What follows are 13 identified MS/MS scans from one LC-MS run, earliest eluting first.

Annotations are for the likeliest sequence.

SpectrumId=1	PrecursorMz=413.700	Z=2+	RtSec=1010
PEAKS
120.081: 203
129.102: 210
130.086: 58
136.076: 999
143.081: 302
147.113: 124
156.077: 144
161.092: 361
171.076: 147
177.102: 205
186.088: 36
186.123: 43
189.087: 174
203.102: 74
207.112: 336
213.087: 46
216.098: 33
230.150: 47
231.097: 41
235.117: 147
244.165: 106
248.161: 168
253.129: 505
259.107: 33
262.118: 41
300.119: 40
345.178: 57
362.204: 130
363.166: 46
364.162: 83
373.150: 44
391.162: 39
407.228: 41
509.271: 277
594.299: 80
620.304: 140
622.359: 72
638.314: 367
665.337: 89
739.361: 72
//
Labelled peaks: 120.081 imm(F) | 129.102 y1-H2O | 130.086 y1-NH3 | 147.113 y1 | 161.092 a2 | 171.076 b2-H2O | 189.087 b2 | 230.150 y2-H2O | 248.161 y2 | 300.119 b3-H2O | 345.178 y3-NH3 | 362.204 y3 | 363.166 int. FNT | 373.150 int. EFN-H2O | 391.162 int. EFN | 509.271 y4 | 620.304 y5-H2O | 638.314 y5 | 739.361 y6
Peptide call: STEFNTK - confident, 99%
Modifications: none; Order not fixed by the main ion series: none

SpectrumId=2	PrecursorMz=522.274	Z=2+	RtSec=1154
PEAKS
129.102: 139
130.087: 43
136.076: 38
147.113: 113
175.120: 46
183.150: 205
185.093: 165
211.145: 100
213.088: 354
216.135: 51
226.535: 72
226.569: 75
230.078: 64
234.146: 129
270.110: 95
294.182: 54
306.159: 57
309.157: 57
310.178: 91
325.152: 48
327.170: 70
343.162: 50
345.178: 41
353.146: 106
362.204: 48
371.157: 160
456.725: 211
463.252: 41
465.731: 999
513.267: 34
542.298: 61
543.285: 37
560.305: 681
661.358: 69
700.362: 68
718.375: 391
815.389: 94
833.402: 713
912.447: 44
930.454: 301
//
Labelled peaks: 129.102 y1-H2O | 130.087 y1-NH3 | 147.113 y1 | 183.150 a2 | 185.093 int. PD-CO | 211.145 b2 | 213.088 int. PD | 216.135 y2-H2O | 234.146 y2 | 270.110 int. PDG | 345.178 y3-NH3 | 362.204 y3 | 371.157 int. PDGT | 456.725 y9-H2O²⁺ | 463.252 y4 | 465.731 y9²⁺ | 513.267 precursor-H2O²⁺ | 542.298 y5-H2O | 560.305 y5 | 661.358 y6 | 700.362 y7-H2O | 718.375 y7 | 815.389 y8-H2O | 833.402 y8 | 912.447 y9-H2O | 930.454 y9
Peptide call: LPDGTPTQSK - confident, 99%
Modifications: none; Order not fixed by the main ion series: none

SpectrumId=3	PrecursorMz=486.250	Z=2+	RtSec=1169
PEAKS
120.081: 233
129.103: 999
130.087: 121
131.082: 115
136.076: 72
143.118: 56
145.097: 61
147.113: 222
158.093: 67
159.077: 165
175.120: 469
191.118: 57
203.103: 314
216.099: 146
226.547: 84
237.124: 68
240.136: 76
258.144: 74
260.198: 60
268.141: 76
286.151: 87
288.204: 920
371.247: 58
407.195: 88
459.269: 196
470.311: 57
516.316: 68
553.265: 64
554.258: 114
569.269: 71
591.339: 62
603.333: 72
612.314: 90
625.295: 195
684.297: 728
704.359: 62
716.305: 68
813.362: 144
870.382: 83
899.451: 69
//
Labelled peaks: 158.093 y1-NH3 | 175.120 y1 | 268.141 b2 | 288.204 y2 | 569.269 b5 | 684.297 b6 | 704.359 y6
Peptide call: [Gln->pyro-Glu]-QRTAEDIR - confident, 98%
Modifications: cyclisation to pyroglutamate on the N-terminus; Order not fixed by the main ion series: Q1-R2, T3-E5

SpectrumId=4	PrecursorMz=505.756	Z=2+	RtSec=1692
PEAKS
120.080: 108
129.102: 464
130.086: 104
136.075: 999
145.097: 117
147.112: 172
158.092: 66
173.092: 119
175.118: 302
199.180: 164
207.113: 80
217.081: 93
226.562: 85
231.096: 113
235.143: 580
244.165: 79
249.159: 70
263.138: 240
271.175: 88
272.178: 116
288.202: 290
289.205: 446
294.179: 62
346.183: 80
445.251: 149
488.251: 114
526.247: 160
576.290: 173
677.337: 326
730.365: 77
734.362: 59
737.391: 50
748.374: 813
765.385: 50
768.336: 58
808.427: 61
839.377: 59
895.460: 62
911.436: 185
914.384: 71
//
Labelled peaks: 136.075 imm(Y) | 145.097 int. AT-CO | 158.092 y1-NH3 | 173.092 int. AT | 175.118 y1 | 235.143 a2 | 263.138 b2 | 346.183 y3 | 445.251 y4 | 576.290 y5 | 677.337 y6 | 730.365 y7-H2O | 748.374 y7 | 911.436 y8
Peptide call: VYATMVNGR - confident, 99%
Modifications: none; Order not fixed by the main ion series: N7-G8

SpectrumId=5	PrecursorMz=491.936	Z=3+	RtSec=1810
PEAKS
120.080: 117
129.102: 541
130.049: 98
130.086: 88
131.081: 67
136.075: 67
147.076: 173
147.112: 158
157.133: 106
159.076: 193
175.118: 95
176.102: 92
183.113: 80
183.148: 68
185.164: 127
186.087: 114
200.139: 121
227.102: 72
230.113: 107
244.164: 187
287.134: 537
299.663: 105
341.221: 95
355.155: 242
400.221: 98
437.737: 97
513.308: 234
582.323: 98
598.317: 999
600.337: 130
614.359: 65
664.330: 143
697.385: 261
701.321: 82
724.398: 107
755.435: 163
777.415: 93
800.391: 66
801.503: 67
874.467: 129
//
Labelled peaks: 129.102 y1-H2O | 130.086 y1-NH3 | 147.112 y1 | 183.113 b2-NH3 | 200.139 b2 | 400.221 b4 | 437.737 y7²⁺ | 582.323 b6-H2O | 600.337 b6 | 664.330 y5 | 697.385 b7 | 777.415 y6 | 874.467 y7
Peptide call: KAAEISPLEEMKK - confident, 99%
Modifications: none; Order not fixed by the main ion series: K1-A2, A3-E4, I5-S6, E9-K12

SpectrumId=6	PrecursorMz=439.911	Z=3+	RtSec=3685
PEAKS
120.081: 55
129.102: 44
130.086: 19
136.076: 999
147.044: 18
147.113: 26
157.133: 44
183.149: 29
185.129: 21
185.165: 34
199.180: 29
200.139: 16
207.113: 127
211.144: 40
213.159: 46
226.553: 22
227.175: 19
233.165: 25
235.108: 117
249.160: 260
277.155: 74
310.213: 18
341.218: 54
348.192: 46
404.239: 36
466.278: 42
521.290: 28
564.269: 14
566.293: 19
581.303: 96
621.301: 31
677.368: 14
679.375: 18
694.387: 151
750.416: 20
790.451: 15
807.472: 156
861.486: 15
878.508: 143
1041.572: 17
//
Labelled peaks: 129.102 y1-H2O | 130.086 y1-NH3 | 136.076 imm(Y) | 147.113 y1 | 157.133 int. AL-CO | 185.129 int. AL | 199.180 int. LI-CO | 207.113 int. YA-CO | 227.175 int. LI | 235.108 int. YA | 249.160 a2 | 277.155 b2 | 348.192 int. LYA | 404.239 y6²⁺ | 466.278 y3 | 521.290 y8²⁺ | 581.303 y4 | 694.387 y5 | 790.451 y6-NH3 | 807.472 y6 | 861.486 y7-NH3 | 878.508 y7 | 1041.572 y8
Peptide call: YLYALIDRYK - confident, 99%
Modifications: none; Order not fixed by the main ion series: Y1-L2, R8-Y9

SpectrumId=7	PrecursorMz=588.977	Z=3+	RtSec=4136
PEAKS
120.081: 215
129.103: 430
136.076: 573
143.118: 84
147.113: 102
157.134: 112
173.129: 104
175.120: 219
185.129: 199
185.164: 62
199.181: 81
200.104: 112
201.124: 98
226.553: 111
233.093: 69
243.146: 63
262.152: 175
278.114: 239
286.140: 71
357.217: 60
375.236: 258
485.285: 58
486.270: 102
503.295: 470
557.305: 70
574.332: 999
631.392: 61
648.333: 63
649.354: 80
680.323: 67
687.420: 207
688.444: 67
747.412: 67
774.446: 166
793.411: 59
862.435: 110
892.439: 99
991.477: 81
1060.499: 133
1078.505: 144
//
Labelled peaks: 136.076 imm(Y) | 157.134 int. LA-CO | 173.129 int. SL-CO | 175.120 y1 | 185.129 int. LA | 200.104 int. AQ | 201.124 int. SL | 243.146 y4-H2O²⁺ | 262.152 y2 | 278.114 b2 | 357.217 int. KEV | 375.236 y3 | 485.285 y4-H2O | 486.270 y4-NH3 | 503.295 y4 | 557.305 y5-NH3 | 574.332 y5 | 648.333 b5 | 687.420 y6 | 747.412 b6 | 774.446 y7 | 862.435 b7 | 991.477 b8 | 1060.499 b9-H2O | 1078.505 b9
Peptide call: YNIKEVDESLAQLSR - confident, 99%
Modifications: none; Order not fixed by the main ion series: Y1-N2, I3-E5

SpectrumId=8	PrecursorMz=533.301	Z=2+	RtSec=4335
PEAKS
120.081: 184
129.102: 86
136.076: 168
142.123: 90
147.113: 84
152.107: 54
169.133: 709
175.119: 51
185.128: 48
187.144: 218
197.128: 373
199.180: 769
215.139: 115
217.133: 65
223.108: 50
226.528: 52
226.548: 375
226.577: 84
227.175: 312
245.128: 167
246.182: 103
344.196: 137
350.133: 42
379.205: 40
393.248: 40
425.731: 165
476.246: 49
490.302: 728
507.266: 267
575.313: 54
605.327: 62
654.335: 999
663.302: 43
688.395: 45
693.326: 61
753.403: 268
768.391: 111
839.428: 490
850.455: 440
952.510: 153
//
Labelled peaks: 120.081 imm(F) | 129.102 y1-H2O | 136.076 imm(Y) | 147.113 y1 | 199.180 a2 | 227.175 b2 | 246.182 y2 | 344.196 int. PFV | 350.133 int. AYD | 393.248 y3 | 490.302 y4 | 605.327 y5 | 768.391 y6 | 839.428 y7 | 952.510 y8
Peptide call: ILAYDPFVK - confident, 99%
Modifications: none; Order not fixed by the main ion series: none

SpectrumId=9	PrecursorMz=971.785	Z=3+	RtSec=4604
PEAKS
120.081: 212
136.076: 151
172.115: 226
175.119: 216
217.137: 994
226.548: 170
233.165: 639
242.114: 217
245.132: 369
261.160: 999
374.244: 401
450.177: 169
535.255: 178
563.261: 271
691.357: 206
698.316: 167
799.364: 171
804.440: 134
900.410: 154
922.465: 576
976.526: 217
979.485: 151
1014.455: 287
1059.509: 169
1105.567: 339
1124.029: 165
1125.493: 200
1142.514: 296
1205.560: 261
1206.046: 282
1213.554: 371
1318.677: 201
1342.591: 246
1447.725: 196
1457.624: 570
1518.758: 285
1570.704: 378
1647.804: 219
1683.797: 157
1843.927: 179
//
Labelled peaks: 136.076 imm(Y) | 175.119 y1 | 217.137 a2 | 245.132 b2 | 450.177 y3 | 563.261 y4 | 691.357 y5 | 804.440 y6 | 922.465 y16²⁺ | 976.526 y8 | 979.485 y17²⁺ | 1059.509 y18²⁺ | 1105.567 y9 | 1124.029 y19²⁺ | 1205.560 y20²⁺ | 1318.677 y11 | 1447.725 y12 | 1518.758 y13 | 1647.804 y14 | 1843.927 y16
Peptide call: MISTAYEC[Carbamidomethyl]NPVEAENVETALKLC[Carbamidomethyl]DR - confident, 99%
Modifications: carbamidomethylation on C8 and carbamidomethylation on C23; Order not fixed by the main ion series: M1-I2, S3-A5, P10-V11, N15-V16, T18-A19, C23-D24

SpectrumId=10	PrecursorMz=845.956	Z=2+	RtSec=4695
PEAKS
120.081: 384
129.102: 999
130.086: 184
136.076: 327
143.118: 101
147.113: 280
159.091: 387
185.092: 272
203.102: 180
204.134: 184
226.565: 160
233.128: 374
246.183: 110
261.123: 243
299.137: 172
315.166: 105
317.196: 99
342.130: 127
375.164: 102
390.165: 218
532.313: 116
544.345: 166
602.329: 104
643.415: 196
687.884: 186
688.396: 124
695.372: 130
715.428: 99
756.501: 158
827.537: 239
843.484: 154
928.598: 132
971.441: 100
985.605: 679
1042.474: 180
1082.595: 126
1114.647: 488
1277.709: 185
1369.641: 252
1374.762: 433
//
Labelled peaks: 129.102 y1-H2O | 130.086 y1-NH3 | 136.076 imm(Y) | 147.113 y1 | 185.092 b2-H2O | 203.102 b2 | 233.128 int. PY-CO | 246.183 y2 | 261.123 int. PY | 299.137 b3-H2O | 375.164 int. NPY | 390.165 int. PYE | 544.345 y5 | 643.415 y6 | 687.884 y13²⁺ | 756.501 y7 | 827.537 y8 | 985.605 y10 | 1114.647 y11 | 1277.709 y12 | 1374.762 y13
Peptide call: TTNPYEGTAIVNALVK - confident, 99%
Modifications: none; Order not fixed by the main ion series: G7-T8, N12-L14

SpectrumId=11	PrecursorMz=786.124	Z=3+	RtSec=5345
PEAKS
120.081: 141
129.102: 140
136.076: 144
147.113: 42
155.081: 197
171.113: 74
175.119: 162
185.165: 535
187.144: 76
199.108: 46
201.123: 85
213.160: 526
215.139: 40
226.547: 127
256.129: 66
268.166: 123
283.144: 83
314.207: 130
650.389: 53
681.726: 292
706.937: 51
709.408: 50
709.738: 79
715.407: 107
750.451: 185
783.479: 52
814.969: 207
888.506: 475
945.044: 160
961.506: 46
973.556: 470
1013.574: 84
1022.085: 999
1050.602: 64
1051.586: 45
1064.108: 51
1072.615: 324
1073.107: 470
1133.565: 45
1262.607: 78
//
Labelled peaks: 120.081 imm(F) | 155.081 int. PG | 171.113 int. GL | 175.119 y1 | 185.165 a2 | 187.144 int. TI-CO | 199.108 int. TP | 201.123 int. VT | 213.160 b2 | 215.139 int. TI | 256.129 int. TPG | 268.166 int. PGL | 314.207 b3 | 650.389 y11²⁺ | 681.726 y18³⁺ | 706.937 y12²⁺ | 715.407 y19³⁺ | 750.451 y13²⁺ | 814.969 y14²⁺ | 888.506 y15²⁺ | 945.044 y16²⁺ | 973.556 y17²⁺ | 1013.574 b19²⁺ | 1022.085 y18²⁺ | 1064.108 y19-NH3²⁺ | 1072.615 y19²⁺
Peptide call: LVTPGLFESIVVLGKEETIRR - confident, 99%
Modifications: none; Order not fixed by the main ion series: L1-V2, V11-I19

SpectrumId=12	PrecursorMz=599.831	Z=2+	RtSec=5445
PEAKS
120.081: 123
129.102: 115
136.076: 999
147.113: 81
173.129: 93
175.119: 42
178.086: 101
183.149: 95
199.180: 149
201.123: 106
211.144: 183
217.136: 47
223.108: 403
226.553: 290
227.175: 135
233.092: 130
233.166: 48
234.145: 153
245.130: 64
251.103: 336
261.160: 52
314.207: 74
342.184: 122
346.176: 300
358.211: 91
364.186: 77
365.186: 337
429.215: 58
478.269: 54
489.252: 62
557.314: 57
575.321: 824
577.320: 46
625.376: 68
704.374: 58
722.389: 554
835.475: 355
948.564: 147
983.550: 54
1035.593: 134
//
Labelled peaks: 120.081 imm(F) | 129.102 y1-H2O | 136.076 imm(Y) | 147.113 y1 | 173.129 int. SI-CO | 183.149 int. PI-CO | 199.180 int. IL-CO | 201.123 int. SI | 211.144 int. PI | 217.136 int. FP-CO | 223.108 a2 | 227.175 int. IL | 233.092 b2-H2O | 233.166 int. LF-CO | 234.145 y2 | 245.130 int. FP | 251.103 b2 | 261.160 int. LF | 314.207 int. SIL | 342.184 int. PIM | 346.176 b3-H2O | 358.211 int. LFP | 364.186 b3 | 365.186 y3 | 429.215 int. PIMS | 478.269 y4 | 489.252 int. FPIM | 557.314 y5-H2O | 575.321 y5 | 704.374 y6-H2O | 722.389 y6 | 835.475 y7 | 948.564 y8 | 1035.593 y9
Peptide call: YSILFPIMSK - confident, 99%
Modifications: none; Order not fixed by the main ion series: none

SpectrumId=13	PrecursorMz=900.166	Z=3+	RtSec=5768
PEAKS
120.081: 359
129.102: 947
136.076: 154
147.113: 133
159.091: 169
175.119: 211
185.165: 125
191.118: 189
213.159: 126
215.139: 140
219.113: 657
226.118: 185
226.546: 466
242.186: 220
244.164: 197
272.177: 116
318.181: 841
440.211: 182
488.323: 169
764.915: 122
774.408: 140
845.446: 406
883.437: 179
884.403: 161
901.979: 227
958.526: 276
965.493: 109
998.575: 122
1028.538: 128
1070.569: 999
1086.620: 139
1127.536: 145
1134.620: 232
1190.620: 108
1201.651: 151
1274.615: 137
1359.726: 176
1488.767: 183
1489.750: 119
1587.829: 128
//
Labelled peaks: 120.081 imm(F) | 175.119 y1 | 185.165 int. VI-CO | 191.118 a2 | 213.159 int. VI | 215.139 int. LT | 219.113 b2 | 242.186 int. IK | 318.181 b3 | 440.211 int. PIND | 488.323 y4 | 774.408 y7 | 845.446 y8 | 958.526 y9 | 965.493 y18²⁺ | 998.575 b9 | 1070.569 y20²⁺ | 1086.620 y10 | 1134.620 y21²⁺ | 1201.651 y11 | 1359.726 y13 | 1488.767 y14 | 1587.829 y15
Peptide call: AFVIKPINDIVESADKIANGDLTVR - confident, 99%
Modifications: none; Order not fixed by the main ion series: A1-F2, P6-I7, N8-D9, S13-A14, N19-D21, L22-V24

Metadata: This one is from Fervidobacterium pennivorans DSM 9078. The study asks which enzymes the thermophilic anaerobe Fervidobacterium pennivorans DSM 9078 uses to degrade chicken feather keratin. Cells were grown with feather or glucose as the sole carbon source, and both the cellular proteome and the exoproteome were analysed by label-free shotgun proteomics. Cleaved with trypsin. Acquired on Orbitrap Exploris 480.